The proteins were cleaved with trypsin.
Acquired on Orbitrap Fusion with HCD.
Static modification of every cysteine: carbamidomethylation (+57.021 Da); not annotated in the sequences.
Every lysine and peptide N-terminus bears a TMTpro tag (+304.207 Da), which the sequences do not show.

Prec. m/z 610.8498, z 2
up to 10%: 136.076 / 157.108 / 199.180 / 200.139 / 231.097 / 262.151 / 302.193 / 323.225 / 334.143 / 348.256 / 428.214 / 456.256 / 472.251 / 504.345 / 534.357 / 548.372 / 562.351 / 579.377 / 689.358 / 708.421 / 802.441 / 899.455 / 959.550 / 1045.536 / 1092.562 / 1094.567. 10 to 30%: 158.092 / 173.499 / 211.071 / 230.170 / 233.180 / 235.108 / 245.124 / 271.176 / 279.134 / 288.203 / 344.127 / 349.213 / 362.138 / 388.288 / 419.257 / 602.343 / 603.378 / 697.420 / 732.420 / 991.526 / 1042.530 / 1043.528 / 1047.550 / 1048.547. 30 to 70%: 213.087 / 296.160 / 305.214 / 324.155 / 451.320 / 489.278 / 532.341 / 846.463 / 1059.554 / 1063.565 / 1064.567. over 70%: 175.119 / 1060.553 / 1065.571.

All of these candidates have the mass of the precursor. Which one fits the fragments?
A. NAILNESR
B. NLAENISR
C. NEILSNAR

Option B. A count of matched b and y ions gives 6 for A, 11 for B and 3 for C.

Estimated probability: 99%
Explained peaks: y_1 at 175.119, y_2 at 262.151, y_4 at 489.278, y_6 at 689.358, y_7 at 802.441, b_1 at 419.257, b_2 at 532.341, b_3 at 603.378, b_4 at 732.420, b_5 at 846.463, b_6 at 959.550, y_1-H2O at 157.108, y_1-NH3 at 158.092, y_2-NH3 at 245.124, y_4-NH3 at 472.251, a_2 at 504.345, internal LAEN at 428.214, tag ion at 305.214